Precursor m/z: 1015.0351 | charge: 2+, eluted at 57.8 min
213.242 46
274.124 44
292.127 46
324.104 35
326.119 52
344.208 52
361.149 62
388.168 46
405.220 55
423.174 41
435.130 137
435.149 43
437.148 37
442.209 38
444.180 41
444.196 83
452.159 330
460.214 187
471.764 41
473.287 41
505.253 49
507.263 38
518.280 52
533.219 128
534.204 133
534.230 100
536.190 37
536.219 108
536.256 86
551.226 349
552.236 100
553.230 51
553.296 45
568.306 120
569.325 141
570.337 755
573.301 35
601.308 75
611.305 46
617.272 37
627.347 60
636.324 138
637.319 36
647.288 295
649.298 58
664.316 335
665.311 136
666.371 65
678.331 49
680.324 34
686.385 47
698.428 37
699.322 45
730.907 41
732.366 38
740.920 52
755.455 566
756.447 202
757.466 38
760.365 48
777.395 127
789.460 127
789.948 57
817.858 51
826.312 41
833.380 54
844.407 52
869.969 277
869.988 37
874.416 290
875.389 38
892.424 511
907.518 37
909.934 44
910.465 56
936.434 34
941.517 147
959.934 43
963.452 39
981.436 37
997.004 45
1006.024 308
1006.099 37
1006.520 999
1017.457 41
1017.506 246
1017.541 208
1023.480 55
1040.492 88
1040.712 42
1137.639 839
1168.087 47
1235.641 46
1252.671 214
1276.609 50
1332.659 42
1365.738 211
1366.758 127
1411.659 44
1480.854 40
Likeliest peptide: QYC[+57.0215]VILDPVADGKPQLGR (confidence 99%)
Modified residues: carbamidomethylation on C3; Chemical formula: C89H145N25O27S; Mass error: +4.6 ppm; Matched intensity: 62%; Backbone bonds with an ion: 11 of 17; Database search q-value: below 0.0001; Precursor neutral mass: 2028.056 Da
Peak assignments: 274.124: b(2)-H2O, 292.127: b(2), 324.104: int(YC[+57.0215]), 435.130: b(3)-NH3, 452.159: b(3), 473.287: y(4), 533.219: b(4)-H2O, 534.204: b(4)-NH3, 536.256: int(YC[+57.0215]VI), 551.226: b(4), 568.306: int(PVADGK), 569.325: y(11)^2+, 570.337: y(5), 647.288: b(5)-NH3, 664.316: b(5), 698.428: y(6), 730.907: y(14)-H2O^2+, 755.455: y(7), 760.365: b(6)-NH3, 777.395: b(6), 789.460: y(15)^2+, 874.416: b(7)-H2O, 875.389: b(7)-NH3, 892.424: b(7), 941.517: y(9), 1006.024: precursor-H2O^2+, 1006.520: precursor-NH3^2+, 1137.639: y(11), 1235.641: y(12)-NH3, 1252.671: y(12), 1365.738: y(13)

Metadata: This one is from Adineta vaga. Sample conditions: material: whole animal soluble protein extract. Digestion protease: trypsin. Mass spectrometer: timsTOF Pro.